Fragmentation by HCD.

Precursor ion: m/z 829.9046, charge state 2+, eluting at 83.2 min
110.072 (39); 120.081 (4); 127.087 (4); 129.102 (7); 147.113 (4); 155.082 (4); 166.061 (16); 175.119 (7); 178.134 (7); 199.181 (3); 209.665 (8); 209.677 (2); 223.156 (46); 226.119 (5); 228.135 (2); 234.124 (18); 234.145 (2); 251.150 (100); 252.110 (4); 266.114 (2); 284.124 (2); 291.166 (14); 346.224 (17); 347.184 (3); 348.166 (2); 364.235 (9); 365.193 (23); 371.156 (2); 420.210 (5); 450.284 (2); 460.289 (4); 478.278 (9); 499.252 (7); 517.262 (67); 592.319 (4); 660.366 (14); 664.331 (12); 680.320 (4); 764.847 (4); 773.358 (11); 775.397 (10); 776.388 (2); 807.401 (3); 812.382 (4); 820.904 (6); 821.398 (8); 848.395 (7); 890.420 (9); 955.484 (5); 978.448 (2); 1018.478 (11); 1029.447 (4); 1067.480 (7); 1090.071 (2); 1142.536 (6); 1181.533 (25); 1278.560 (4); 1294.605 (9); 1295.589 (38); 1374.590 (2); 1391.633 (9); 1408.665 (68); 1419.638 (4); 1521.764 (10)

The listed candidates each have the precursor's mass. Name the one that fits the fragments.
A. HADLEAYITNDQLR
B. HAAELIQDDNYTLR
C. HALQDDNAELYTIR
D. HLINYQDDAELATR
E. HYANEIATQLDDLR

HLINYQDDAELATR, choice D. b and y ions with a match: 2 for A, 2 for B, 2 for C, 13 for D and 2 for E.

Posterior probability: 90%
Peak annotations: y1 at 175.119, y4 at 460.289, y6 at 660.366, y7 at 775.397, y8 at 890.420, y9 at 1018.478, y10 at 1181.533, y11 at 1295.589, y12 at 1408.665, y13 at 1521.764, b2 at 251.150, b3 at 364.235, b4 at 478.278, y11-NH3 at 1278.560, y12-NH3 at 1391.633, b3-H2O at 346.224, b11-H2O at 1294.605, a2 at 223.156, a4 at 450.284, parent-H2O^2 at 820.904, parent-NH3^2 at 821.398, internal-IN at 228.135, immonium H at 110.072